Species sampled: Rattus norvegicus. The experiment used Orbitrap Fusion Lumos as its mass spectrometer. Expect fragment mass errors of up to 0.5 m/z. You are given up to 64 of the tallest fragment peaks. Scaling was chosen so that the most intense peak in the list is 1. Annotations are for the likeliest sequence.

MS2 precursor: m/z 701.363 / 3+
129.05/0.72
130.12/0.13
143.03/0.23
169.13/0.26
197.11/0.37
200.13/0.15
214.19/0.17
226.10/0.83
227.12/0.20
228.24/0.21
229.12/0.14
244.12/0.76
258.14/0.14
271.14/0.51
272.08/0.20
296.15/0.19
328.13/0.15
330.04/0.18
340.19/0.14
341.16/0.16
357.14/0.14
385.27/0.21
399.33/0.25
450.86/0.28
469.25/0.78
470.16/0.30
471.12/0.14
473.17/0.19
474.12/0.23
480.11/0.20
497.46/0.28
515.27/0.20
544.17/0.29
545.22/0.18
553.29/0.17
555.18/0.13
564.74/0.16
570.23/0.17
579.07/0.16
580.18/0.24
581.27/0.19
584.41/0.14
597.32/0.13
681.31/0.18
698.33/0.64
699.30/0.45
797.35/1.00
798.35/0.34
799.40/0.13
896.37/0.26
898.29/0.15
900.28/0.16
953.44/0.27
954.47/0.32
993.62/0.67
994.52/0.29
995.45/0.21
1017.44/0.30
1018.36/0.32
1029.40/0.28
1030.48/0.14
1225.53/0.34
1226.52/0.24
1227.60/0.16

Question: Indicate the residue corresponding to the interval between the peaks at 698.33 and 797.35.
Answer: Subtraction gives 99.02, which matches the residue mass of valine (V) (99.07).

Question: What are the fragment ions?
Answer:
y2 244.12
y4 469.25
y5 597.32
b2 228.24
b3 357.14
b5 584.41
b6 698.33
b7 797.35
b7^2 399.33
b8 900.28
b8^2 450.86
b9 1029.40
b9^2 515.27
b11 1225.53
y1-H2O 129.05
y2-H2O 226.10
b6-NH3 681.31
a2 200.13
b7 isotope 798.35
b9 isotope 1030.48
b11 isotope 1226.52

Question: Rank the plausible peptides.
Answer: VKELNNVCEPVVT(ph)QPKPK
Confidence: confident
Runners-up: none in contention

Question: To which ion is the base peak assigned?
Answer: The peak at m/z 797.35 comes from b7, that is, the first 7 residues (VKELNNV), charge 1+.

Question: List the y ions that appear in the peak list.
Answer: y2, y4 and y5.

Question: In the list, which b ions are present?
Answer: b2, b3, b5, b6, b7, b8, b9 and b11.

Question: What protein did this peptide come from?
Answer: Heat shock protein 105 kDa (Hsph1, Q66HA8), residues 790 to 807.